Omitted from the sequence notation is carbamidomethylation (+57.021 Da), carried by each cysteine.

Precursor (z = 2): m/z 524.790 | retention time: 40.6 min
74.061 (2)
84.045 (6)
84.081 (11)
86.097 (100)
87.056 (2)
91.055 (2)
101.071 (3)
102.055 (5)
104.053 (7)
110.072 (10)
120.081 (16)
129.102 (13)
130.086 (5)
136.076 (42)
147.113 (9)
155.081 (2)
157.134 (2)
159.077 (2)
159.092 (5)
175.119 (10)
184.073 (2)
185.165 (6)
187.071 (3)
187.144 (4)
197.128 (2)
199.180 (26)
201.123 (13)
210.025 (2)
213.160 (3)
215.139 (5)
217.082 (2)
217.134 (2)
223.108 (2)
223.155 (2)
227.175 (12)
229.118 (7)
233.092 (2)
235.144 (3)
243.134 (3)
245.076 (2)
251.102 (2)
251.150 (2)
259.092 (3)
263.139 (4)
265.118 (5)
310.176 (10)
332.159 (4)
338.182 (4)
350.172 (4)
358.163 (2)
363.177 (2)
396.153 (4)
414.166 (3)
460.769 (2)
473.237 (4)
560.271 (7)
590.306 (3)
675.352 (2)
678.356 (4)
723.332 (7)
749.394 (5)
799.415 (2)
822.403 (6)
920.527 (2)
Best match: LLVYSYYK - 99%
PTMs: none; Calculated mass: 1047.5641 Da; Intensity explained: 64%; Bonds covered: 6 of 7; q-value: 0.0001; Species: Ovis aries; Neutral mass: 1047.565 Da; Order not shown by the fragments: none
Peaks accounted for:
imm(K-NH3): 84.081
imm(L/I): 86.097
y(1)-H2O: 129.102
y(1)-NH3: 130.086
imm(Y): 136.076
y(1): 147.113
LV-CO internal: 185.165
a(2): 199.180
LV internal: 213.160
YS-CO internal: 223.108
b(2): 227.175
YS-H2O internal: 233.092
VY-CO internal: 235.144
YS internal: 251.102
VY internal: 263.139
y(2): 310.176
VYS-H2O internal: 332.159
VYS internal: 350.172
YSY-H2O internal: 396.153
YSY internal: 414.166
y(3): 473.237
y(4): 560.271
y(5): 723.332
y(6): 822.403

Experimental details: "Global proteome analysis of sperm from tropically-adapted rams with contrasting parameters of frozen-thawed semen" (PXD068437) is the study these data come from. Material from Ovis aries was analysed. The sample: strain: hair sheep. The protease used was trypsin. The peptides were measured on Q Exactive Plus.